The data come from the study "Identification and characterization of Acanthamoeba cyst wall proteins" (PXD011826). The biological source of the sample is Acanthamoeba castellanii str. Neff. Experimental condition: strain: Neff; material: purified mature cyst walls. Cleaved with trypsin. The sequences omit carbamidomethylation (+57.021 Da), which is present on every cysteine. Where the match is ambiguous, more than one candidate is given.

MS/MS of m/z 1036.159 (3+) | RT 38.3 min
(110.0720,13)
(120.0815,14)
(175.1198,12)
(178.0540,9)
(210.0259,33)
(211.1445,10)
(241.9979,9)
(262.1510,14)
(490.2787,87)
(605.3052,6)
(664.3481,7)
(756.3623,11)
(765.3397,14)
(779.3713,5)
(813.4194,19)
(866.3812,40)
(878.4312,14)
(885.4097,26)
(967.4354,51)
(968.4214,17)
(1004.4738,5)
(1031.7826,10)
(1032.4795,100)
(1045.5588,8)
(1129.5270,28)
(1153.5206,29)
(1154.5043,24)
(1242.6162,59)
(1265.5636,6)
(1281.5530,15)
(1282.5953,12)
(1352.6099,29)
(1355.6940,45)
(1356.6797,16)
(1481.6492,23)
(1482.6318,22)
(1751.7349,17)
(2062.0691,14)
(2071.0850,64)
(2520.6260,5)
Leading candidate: ALNRADDEFPLIGNVEAQWTTCDPFAR (near certain, 99%)
Mods: only the fixed ones; Formula: C136H204N38O44S; Monoisotopic mass: 3105.4614 Da; Share of listed intensity explained: 64%; Neutral mass: 3105.455 Da; Order not fixed by the main ion series: A1-D7, G13-V15, A17-Q18, P24-A26
Identified fragments: {"immonium F": 120.0815, "y_1+": 175.1198, "int PL": 211.1445, "y_4+": 490.2787, "y_5+": 605.3052, "b_7+": 756.3623, "y_6+": 765.3397, "b_15++": 813.4194, "y_7+": 866.3812, "b_8+": 885.4097, "y_8+": 967.4354, "b_9+": 1032.4795, "b_10+": 1129.5270, "y_9+": 1153.5206, "b_11+": 1242.6162, "y_11+": 1352.6099, "b_12+": 1355.6940, "y_12+": 1481.6492}